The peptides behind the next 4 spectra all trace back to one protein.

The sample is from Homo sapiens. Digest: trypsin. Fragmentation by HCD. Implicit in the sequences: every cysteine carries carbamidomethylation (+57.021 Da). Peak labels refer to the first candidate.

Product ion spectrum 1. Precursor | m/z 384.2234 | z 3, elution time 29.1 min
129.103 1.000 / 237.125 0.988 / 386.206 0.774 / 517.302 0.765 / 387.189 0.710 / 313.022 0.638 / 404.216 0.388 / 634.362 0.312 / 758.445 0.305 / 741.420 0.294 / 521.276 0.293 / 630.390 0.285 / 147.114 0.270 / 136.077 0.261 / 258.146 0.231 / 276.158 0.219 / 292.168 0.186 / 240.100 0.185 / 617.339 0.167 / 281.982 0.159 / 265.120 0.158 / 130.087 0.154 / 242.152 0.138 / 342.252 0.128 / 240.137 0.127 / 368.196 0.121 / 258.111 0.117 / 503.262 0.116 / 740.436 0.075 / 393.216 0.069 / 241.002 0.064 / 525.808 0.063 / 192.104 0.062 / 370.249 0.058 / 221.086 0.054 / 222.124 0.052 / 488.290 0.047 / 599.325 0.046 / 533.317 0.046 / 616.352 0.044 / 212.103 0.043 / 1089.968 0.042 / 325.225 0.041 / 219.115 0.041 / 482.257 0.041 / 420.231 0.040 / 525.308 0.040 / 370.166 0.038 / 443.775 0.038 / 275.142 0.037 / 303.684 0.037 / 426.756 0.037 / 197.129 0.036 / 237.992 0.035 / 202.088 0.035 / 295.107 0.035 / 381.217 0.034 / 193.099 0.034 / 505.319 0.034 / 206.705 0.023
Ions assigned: 129.103 y1-H2O, 130.087 y1-NH3, 136.077 Imm-Y, 147.114 y1, 237.125 a2, 240.100 QE-H2O internal, 242.152 QL internal, 258.111 QE internal, 258.146 y2-H2O, 265.120 b2, 276.158 y2, 292.168 YK internal, 370.249 KQL internal, 386.206 y3-H2O, 387.189 y3-NH3, 393.216 b3, 404.216 y3, 420.231 YKQ internal, 443.775 y7++, 503.262 b4-H2O, 517.302 y4, 521.276 b4, 525.308 y8++, 616.352 b5-H2O, 617.339 b5-NH3, 630.390 y5, 634.362 b5, 740.436 y6-H2O, 741.420 y6-NH3, 758.445 y6
Sequence: TYKQLLQEK
P(correct): 0.99

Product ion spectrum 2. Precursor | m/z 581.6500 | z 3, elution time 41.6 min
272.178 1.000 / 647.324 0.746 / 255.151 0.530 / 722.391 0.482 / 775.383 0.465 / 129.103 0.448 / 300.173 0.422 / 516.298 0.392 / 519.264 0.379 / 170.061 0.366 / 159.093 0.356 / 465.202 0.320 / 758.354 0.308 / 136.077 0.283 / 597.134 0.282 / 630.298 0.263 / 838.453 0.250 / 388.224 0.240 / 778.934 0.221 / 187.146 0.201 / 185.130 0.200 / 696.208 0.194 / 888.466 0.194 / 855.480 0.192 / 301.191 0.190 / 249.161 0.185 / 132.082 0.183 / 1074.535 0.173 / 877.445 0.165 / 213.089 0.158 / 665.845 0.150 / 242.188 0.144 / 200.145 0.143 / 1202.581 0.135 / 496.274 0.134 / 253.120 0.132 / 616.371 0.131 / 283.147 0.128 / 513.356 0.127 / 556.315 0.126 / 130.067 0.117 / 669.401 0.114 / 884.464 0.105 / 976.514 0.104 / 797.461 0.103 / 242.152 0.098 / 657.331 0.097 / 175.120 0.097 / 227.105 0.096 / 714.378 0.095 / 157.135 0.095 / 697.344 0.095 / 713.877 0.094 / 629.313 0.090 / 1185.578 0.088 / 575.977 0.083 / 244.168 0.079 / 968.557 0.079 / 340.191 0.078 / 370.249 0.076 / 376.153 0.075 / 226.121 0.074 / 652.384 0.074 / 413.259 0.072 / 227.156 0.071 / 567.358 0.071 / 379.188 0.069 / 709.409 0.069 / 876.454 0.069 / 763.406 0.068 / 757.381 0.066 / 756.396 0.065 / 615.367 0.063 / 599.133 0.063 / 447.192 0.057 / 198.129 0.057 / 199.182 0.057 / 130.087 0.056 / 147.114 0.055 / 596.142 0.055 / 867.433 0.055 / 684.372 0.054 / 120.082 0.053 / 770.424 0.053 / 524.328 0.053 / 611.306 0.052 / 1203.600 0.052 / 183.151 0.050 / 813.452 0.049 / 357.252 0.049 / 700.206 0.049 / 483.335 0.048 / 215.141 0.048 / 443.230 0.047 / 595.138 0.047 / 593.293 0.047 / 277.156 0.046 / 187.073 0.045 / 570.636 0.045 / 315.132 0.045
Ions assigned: 129.103 y1-H2O, 130.087 y1-NH3, 147.114 y1, 159.093 Imm-W, 187.073 GE internal, 242.152 LQ internal, 242.188 LK internal, 244.168 y2, 272.178 a2, 300.173 b2, 301.191 y3, 315.132 QGE internal, 370.249 LKQ internal, 379.188 y7-H2O++, 388.224 y4, 413.259 b3, 443.230 KQGE internal, 483.335 LLKQ internal, 519.264 y5, 524.328 b4-NH3, 575.977 precursor-NH3+++, 593.293 y11-NH3++, 629.313 y6-H2O, 630.298 y6-NH3, 647.324 y6, 652.384 b5-NH3, 657.331 y12-NH3++, 665.845 y12++, 709.409 b6-NH3, 713.877 y13-NH3++, 714.378 y13-NH3++ isotope, 722.391 y13++, 758.354 y7-NH3, 770.424 y14-NH3++, 775.383 y7, 778.934 y14++, 838.453 b7-NH3, 855.480 b7, 888.466 y8, 968.557 b8, 1074.535 y10, 1185.578 y11-NH3
Sequence: WLLKQGELQQMSGPK
P(correct): 0.99

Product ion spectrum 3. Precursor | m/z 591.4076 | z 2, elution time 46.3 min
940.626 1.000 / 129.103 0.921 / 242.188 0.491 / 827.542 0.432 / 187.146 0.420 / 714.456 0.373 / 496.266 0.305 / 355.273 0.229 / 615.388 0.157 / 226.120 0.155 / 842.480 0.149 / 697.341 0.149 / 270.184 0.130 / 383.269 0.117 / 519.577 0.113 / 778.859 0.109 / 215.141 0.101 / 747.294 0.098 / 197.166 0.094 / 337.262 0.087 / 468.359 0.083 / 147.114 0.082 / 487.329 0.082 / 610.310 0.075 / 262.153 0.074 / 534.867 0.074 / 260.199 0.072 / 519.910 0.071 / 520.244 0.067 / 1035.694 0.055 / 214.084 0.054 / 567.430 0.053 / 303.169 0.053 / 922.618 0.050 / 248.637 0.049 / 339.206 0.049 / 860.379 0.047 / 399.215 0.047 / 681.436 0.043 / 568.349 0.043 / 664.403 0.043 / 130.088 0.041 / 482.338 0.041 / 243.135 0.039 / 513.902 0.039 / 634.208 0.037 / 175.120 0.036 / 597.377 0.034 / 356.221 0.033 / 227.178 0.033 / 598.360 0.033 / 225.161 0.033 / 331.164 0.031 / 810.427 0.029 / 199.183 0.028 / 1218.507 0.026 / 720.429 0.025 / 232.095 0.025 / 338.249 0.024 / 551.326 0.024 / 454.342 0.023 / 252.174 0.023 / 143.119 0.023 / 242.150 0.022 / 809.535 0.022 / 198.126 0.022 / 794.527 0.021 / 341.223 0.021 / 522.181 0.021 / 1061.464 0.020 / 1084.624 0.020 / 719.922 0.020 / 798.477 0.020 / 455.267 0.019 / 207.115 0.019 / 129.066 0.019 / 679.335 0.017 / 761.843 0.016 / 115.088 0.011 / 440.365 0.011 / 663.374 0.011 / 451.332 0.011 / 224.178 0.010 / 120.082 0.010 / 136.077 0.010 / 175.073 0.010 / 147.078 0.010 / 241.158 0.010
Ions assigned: 129.103 y1-H2O, 130.088 y1-NH3, 147.114 y1, 199.183 LL-CO internal, 224.178 b2-H2O, 225.161 b2-NH3, 227.178 LL internal, 242.188 b2, 260.199 y2, 337.262 b3-H2O, 338.249 b3-NH3, 341.223 LVQ internal, 355.273 b3, 440.365 a4, 451.332 b4-NH3, 454.342 KLLV internal, 455.267 LVQN internal, 468.359 b4, 487.329 y4, 534.867 y9++, 567.430 b5, 598.360 y5-NH3, 615.388 y5, 714.456 y6, 809.535 b7, 827.542 y7, 922.618 b8, 940.626 y8, 1035.694 b9
Sequence: LKLLVQNILK
P(correct): 0.99

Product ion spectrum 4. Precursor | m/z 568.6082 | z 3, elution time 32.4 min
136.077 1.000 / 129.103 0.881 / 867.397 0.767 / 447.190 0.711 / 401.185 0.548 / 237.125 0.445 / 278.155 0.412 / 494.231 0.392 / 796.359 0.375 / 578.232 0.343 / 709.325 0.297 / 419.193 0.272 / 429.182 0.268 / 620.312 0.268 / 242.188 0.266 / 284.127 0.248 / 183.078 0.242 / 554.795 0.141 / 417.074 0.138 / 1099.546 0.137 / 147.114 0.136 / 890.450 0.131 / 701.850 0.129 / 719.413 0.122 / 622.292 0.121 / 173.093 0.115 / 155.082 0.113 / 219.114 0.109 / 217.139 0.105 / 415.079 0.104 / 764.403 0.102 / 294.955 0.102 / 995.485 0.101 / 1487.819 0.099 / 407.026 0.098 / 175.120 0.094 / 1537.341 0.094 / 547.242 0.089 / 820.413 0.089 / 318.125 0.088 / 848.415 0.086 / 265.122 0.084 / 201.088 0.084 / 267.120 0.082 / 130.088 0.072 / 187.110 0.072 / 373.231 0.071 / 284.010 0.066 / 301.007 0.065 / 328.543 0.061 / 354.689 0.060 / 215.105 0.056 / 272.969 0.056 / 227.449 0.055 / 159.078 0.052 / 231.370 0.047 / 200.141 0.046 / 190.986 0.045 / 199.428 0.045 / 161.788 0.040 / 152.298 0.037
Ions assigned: 129.103 y1-H2O, 130.088 y1-NH3, 136.077 Imm-Y, 147.114 y1, 159.078 AS internal, 173.093 a2, 183.078 b2-H2O, 200.141 KA internal, 201.088 b2, 237.125 TY-CO internal, 242.188 LK internal, 265.122 TY internal, 278.155 y2, 284.127 b3-H2O, 373.231 MLK internal, 447.190 b4-H2O, 494.231 y4, 554.795 y10++, 578.232 b5-H2O, 620.312 y11++, 622.292 y5, 701.850 y12++, 709.325 b6, 796.359 y7, 867.397 y8, 890.450 b8-H2O, 995.485 b9
Sequence: EATYMLKASSQSEMK
P(correct): 0.99

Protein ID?
Ephexin-1 (NGEF, Q8N5V2).

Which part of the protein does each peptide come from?
TYKQLLQEK (376-384), LKLLVQNILK (419-428), WLLKQGELQQMSGPK (489-503), EATYMLKASSQSEMK (576-590).

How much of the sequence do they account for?
49/710 residues (7%).